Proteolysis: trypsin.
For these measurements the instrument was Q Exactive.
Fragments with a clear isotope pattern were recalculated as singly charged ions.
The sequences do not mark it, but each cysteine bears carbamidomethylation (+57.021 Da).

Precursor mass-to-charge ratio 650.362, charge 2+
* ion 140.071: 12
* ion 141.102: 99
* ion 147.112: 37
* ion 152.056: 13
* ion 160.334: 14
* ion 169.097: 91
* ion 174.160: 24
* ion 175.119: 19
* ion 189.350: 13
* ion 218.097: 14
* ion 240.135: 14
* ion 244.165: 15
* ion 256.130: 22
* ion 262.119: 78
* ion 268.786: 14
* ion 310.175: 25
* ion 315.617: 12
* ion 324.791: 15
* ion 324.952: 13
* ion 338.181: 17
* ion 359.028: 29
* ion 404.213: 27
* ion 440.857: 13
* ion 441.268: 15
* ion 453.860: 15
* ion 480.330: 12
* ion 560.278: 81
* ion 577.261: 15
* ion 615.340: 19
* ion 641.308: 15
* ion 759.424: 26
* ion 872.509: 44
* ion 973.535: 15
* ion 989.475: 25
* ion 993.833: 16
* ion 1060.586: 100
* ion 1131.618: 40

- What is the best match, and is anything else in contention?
  APASTIQ[Deamidated]ILGAEK
How sure: very strong
Next best: -

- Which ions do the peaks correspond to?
  141.102 a2, 147.112 y1, 169.097 b2, 240.135 b3, 256.130 PAS internal, 404.213 y4, 759.424 y7, 872.509 y8, 1060.586 y10, 1131.618 y11

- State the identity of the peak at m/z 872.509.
  m/z 872.509, ion y8, the last 8 residues (IQILGAEK), charge 1+.